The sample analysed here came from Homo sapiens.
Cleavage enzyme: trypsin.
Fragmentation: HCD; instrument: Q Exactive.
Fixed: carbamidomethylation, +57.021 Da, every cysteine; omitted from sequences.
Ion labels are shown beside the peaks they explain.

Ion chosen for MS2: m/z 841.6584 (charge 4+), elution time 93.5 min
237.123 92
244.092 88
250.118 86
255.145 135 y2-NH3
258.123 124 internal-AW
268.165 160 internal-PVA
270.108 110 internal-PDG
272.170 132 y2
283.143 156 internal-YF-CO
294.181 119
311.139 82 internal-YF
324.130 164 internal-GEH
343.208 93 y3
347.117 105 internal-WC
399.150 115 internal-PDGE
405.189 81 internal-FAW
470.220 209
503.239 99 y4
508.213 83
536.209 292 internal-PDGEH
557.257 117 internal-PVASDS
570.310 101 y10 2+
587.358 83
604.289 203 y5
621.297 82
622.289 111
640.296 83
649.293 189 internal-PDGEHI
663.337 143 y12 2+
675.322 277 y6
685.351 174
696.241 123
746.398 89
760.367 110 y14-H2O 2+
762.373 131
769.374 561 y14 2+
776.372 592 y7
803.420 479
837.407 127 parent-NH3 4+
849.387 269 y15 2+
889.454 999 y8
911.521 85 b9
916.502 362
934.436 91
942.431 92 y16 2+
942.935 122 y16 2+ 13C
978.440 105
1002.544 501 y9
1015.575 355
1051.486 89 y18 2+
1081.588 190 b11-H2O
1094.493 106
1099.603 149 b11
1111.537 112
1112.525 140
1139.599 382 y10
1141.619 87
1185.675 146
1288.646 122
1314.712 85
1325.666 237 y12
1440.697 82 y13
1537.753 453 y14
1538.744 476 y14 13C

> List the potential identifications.
LISKPVASDSTYFAWCPDGEHILTATCAPR
Conf.: 0.99